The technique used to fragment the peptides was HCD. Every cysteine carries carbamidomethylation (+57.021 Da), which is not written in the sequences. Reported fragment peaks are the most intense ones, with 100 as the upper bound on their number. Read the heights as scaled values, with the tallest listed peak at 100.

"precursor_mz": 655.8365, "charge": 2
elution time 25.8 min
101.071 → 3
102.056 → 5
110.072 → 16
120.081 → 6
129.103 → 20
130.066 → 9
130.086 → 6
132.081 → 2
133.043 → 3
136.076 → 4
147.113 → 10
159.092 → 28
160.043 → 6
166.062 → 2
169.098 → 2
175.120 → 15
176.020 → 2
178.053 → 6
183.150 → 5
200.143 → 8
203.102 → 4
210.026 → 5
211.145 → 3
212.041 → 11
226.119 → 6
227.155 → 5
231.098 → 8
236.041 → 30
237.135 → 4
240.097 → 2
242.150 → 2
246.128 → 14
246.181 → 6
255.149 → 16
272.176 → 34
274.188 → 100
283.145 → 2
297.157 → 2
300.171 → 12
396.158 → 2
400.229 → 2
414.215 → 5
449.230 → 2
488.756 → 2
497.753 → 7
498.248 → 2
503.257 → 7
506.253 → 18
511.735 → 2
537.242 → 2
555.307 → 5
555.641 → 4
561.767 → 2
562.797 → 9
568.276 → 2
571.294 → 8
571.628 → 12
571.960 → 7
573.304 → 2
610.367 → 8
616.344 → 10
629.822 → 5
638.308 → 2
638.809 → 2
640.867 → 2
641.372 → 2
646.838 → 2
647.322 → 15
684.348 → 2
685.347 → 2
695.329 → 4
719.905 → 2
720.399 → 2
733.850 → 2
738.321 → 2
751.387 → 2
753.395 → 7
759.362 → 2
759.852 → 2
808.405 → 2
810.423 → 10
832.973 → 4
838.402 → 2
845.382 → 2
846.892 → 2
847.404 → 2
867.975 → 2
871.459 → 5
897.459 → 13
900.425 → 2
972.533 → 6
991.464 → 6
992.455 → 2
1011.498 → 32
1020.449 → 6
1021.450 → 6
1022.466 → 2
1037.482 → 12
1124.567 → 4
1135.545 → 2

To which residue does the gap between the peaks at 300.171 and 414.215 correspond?
Gap of 114.044 observed, consistent with residue mass 114.043 for asparagine (N).

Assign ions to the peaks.
H immonium = 110.072, W immonium = 159.092, y1 = 175.120, a2 = 272.176, y2 = 274.188, b2 = 300.171, b3 = 414.215, y8++ = 449.230, y4 = 503.257, y9++ = 506.253, y10++ = 562.797, y5 = 616.344, precursor-H2O++ = 646.838, precursor-NH3++ = 647.322, b6 = 695.329, y6 = 753.395, b7 = 808.405, y7 = 810.423, y8 = 897.459, y9 = 1011.498, b9-NH3 = 1020.449, b9-NH3 M+1 = 1021.450, b9 = 1037.482, y10 = 1124.567

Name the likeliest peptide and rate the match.
WLNSGHINDVR
Confidence: secure, 99%

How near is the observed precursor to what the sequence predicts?
A theoretical m/z of 655.8336 puts the error at +4.4 ppm.